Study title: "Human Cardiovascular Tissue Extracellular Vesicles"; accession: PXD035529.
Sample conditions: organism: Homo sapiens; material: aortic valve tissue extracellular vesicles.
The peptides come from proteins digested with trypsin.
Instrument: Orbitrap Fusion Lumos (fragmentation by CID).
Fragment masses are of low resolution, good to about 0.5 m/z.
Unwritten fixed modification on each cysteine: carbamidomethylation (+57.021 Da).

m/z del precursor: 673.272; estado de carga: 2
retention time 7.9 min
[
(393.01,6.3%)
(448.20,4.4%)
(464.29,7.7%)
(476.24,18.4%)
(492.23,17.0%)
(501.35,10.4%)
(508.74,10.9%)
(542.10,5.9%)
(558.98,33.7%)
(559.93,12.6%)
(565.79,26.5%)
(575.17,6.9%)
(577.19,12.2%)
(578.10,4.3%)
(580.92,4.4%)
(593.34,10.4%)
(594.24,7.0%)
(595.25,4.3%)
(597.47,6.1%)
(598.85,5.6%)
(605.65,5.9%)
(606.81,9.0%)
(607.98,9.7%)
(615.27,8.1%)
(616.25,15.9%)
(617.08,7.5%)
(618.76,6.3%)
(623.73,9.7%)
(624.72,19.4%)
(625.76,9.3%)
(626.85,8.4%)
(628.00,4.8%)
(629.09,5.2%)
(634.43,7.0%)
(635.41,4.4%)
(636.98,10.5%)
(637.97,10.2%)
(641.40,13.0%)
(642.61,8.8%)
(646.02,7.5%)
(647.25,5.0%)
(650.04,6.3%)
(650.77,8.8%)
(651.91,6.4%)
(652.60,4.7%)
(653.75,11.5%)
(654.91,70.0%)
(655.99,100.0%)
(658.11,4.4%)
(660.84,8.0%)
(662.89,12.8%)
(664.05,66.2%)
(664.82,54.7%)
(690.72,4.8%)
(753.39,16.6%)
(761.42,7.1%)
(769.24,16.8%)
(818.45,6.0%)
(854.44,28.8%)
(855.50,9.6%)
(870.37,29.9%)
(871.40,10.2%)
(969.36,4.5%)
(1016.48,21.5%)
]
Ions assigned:
448.20,a4
476.24,b4
492.23,y4
577.19,b5
578.10,b5 iso1
616.25,b6-H2O
634.43,b6
654.91,y5
664.05,p-H2O++
769.24,y7
854.44,b8
855.50,b8 iso1
870.37,y8
871.40,y8 iso1
969.36,y9
Suggested sequence: M[Oxidation]DNVTGGM[Dioxidation]ETSR
Confidence: probable, 85%
Alternatives: another sequence or form, unlikely, 15%
Modified residues: oxidation on M1 and dioxidation on M8; Calculated monoisotopic mass: 1344.5286 Da; Cleavages seen: 6 of 11; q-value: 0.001; Protein's organism: Homo sapiens; Residues the ladder does not order: M1-N3, E9-R12